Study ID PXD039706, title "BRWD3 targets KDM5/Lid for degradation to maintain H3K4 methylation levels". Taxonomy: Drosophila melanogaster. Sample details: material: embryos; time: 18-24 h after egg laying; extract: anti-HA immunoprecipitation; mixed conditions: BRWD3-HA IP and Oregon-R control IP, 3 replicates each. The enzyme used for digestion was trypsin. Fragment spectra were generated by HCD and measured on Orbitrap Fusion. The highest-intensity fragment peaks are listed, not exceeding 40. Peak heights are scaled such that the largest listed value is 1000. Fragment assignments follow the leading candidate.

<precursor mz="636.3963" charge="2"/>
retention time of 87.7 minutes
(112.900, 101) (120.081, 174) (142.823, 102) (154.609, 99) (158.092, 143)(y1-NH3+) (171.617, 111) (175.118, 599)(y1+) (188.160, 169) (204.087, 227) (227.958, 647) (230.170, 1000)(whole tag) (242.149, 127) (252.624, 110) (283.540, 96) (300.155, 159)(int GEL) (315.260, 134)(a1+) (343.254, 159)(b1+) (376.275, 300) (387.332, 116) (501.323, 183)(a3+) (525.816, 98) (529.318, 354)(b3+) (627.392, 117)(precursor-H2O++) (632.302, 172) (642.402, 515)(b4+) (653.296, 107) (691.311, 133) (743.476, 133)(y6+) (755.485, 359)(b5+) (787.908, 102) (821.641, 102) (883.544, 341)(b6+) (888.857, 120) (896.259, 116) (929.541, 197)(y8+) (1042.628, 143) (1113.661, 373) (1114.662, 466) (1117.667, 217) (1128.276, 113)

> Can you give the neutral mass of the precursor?
The value is 1270.778 Da, the product of (m/z − 1.00728) and 2.

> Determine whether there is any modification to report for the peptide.
Yes (a TMT 6/10/11-plex tag on the N-terminus).

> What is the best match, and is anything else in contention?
{"[+229.1629]-LGELLQLTR": "high"}

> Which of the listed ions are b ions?
b1, b3, b4, b5 and b6.

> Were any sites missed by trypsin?
No site was missed.